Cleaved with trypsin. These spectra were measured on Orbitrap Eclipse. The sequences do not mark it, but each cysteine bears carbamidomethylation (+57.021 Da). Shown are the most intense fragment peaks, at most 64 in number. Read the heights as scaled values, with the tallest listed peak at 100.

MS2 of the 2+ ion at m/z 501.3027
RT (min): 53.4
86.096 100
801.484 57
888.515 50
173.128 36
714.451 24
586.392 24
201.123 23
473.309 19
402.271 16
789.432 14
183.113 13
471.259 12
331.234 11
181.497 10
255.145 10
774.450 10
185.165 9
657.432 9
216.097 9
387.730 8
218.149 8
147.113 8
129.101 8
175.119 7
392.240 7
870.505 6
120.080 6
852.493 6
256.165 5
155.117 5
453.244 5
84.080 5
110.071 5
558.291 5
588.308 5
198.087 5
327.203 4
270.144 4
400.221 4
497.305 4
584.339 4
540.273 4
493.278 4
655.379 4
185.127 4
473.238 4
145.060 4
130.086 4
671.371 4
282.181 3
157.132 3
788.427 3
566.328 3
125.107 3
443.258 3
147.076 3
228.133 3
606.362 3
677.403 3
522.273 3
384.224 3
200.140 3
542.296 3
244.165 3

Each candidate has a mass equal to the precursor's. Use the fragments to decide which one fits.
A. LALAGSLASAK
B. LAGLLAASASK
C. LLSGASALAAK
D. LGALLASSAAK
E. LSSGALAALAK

Candidate E.

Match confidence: confident, 99%
Identified fragments: 147.113 y1, 218.149 y2, 331.234 y3, 402.271 y4, 473.309 y5, 586.392 y6, 657.432 y7, 714.451 y8, 801.484 y9, 888.515 y10, 201.123 b2, 671.371 b8, 129.101 y1-H2O, 130.086 y1-NH3, 200.140 y2-H2O, 392.240 y9-H2O^2+, 870.505 y10-H2O, 183.113 b2-H2O, 270.144 b3-H2O, 173.128 a2, 145.060 int(SG), 157.132 int(AL-CO), 185.127 int(AL), 198.087 int(SGA-H2O), 216.097 int(SGA), 256.165 int(ALA), 327.203 int(ALAA), 84.080 K-NH3 immonium, 86.096 L/I immonium